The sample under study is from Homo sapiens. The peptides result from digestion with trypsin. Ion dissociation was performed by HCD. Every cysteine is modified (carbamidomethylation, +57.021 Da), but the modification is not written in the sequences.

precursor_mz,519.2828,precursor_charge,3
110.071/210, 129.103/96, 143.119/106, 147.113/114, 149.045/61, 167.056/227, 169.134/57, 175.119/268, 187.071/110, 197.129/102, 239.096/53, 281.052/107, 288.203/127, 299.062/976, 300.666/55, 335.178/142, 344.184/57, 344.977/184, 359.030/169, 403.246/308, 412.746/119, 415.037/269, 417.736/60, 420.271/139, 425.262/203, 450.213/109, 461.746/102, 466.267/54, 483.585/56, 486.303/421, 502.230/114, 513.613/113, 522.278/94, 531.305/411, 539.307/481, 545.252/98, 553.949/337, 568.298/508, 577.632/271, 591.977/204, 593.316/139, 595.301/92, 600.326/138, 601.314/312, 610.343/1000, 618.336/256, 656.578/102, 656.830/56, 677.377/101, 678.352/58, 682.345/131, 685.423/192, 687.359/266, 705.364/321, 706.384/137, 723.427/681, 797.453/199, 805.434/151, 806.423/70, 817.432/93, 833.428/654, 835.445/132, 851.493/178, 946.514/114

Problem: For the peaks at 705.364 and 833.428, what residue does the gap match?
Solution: The gap is 128.064, which matches glutamine (Q), residue mass 128.059.

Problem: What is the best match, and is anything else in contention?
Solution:
1. RFVQSSQLANHIR, probability 90%

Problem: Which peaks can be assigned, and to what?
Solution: 110.071 -> imm(H), 175.119 -> y1, 288.203 -> y2, 300.666 -> b5-18^2, 344.184 -> b6-18^2, 403.246 -> b3, 417.736 -> y7-17^2, 425.262 -> y3, 513.613 -> prec-17^3, 522.278 -> y4-17, 531.305 -> b4, 539.307 -> y4, 568.298 -> y10-18^2, 593.316 -> y5-17, 600.326 -> b5-18, 601.314 -> b5-17, 610.343 -> y5, 618.336 -> b5, 677.377 -> a6, 687.359 -> b6-18, 705.364 -> b6, 723.427 -> y6, 805.434 -> a7, 833.428 -> b7, 851.493 -> y7, 946.514 -> b8

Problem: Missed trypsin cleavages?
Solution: 1, located after R1.